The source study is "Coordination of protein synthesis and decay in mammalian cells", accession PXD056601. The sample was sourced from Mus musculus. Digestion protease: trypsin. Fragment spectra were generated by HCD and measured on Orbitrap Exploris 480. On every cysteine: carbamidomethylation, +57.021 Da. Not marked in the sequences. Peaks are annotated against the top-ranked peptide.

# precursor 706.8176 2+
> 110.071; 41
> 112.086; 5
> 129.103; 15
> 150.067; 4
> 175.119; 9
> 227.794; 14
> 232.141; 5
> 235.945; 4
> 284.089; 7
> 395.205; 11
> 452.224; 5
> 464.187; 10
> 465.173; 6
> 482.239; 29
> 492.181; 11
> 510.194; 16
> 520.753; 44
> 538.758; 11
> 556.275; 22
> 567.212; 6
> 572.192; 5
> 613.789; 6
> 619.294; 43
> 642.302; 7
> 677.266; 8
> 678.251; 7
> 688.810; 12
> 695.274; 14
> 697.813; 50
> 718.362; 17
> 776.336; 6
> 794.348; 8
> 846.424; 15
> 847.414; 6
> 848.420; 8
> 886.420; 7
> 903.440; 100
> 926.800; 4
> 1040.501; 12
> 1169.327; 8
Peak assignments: 175.119 is y1, 232.141 is y2, 395.205 is y3, 482.239 is y4, 619.294 is y5, 718.362 is y6, 846.424 is y7, 903.440 is y8, 452.224 is y8²⁺, 1040.501 is y9, 520.753 is y9²⁺, 556.275 is y10²⁺, 613.789 is y11²⁺, 642.302 is y12²⁺, 510.194 is b5, 567.212 is b6, 695.274 is b7, 794.348 is b8, 886.420 is y8-NH3, 284.089 is b3-H2O, 492.181 is b5-H2O, 677.266 is b7-H2O, 678.251 is b7-NH3, 776.336 is b8-H2O, 697.813 is precursor-H2O²⁺, 110.071 is imm(H), 112.086 is imm(R-NH3)
Rank 1: EGDAHGQVHSYGR
ID confidence: firm
Mods: none
Chemical formula: C58H85N21O21
Calculated monoisotopic mass: 1411.6229 Da
Error: -1.6 ppm
Matched intensity: 83%
Bond coverage: 12 of 12
From protein: Peroxisomal ATPase PEX1 (Pex1, Q5BL07)
Position in protein: 192-204
Organism: Mus musculus
Residues whose order the peaks leave open: none